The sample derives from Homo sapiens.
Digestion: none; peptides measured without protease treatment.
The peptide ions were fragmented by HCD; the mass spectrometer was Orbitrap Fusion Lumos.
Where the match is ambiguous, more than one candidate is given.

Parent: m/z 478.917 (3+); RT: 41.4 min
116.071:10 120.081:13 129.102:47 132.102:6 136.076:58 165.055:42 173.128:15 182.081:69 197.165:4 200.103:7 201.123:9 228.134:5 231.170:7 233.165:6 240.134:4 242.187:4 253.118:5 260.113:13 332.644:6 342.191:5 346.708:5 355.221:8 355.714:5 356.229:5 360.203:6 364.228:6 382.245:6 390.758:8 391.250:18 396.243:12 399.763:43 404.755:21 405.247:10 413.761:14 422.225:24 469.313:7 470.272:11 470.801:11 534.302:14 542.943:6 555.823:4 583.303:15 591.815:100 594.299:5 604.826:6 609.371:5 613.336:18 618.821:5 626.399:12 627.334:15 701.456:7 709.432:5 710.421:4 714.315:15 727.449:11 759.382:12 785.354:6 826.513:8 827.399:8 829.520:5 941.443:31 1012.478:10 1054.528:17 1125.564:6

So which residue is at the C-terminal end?
Residue: tyrosine (Y).

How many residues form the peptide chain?
12 residues.

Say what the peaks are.
182.08 y1 +Y; 253.12 y2 +A; 242.19 b2 +KL; 356.23 b3 +N; 469.31 b4 +I; 470.27 b8++; 534.30 b9++ +Q; 591.82 b10++ +D; 627.33 b11++ +A; 583.30 b10-NH3++; 618.82 b11-NH3++; 342.19 int(ARN); 136.08 imm(Y)

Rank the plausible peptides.
KLNIARNEQDAY
Estimated confidence: 0.99

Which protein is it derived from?
Acetyl-CoA acetyltransferase, mitochondrial (ACAT1, P24752), residues 203 to 214.